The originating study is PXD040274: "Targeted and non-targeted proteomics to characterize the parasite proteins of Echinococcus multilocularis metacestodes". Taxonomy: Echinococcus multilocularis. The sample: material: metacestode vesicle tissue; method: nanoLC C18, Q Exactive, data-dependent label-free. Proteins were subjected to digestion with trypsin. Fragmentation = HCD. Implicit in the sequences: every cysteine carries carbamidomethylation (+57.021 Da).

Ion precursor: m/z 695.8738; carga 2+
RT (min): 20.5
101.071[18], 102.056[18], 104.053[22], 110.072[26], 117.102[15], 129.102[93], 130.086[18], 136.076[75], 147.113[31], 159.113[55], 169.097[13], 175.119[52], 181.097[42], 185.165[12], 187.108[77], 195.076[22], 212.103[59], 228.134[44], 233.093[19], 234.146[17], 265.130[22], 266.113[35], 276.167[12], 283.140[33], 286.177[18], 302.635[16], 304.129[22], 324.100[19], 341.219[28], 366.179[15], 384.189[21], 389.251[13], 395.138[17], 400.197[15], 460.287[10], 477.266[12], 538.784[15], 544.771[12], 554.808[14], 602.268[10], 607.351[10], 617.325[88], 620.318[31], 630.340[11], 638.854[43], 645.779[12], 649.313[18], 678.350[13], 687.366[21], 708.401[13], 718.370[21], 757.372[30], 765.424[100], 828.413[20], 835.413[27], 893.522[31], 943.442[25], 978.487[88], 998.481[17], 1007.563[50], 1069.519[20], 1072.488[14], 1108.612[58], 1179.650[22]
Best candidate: NPATNKGTAFTIR - confident
Modifications: none
Molecular formula: C60H99N19O19
Bond coverage: 10 of 12
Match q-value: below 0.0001
Source protein: Malic enzyme (A0A068Y2R7)
Organism: Echinococcus multilocularis
Precursor neutral mass: 1389.733 Da
Stretches of unproven order: A9-F10, T11-I12
Fragment annotation: [(175.119, "y1"), (389.251, "y3"), (607.351, "y5"), (708.401, "y6"), (765.424, "y7"), (893.522, "y8"), (1007.563, "y9"), (1108.612, "y10"), (554.808, "y10^2"), (1179.650, "y11"), (638.854, "y12^2"), (212.103, "b2"), (283.140, "b3"), (384.189, "b4"), (630.340, "y12-NH3^2"), (195.076, "b2-NH3"), (265.130, "b3-H2O"), (266.113, "b3-NH3"), (366.179, "b4-H2O"), (687.366, "precursor-NH3^2")]
Likely interfering peptide: YCAYSVGDTSAAK, charge 2, m/z 696.81; its peaks: y1 147.113, b2 324.100, b3 395.138, y5 477.266, y7 649.313, y9 835.413, y10 998.481, y11 1069.519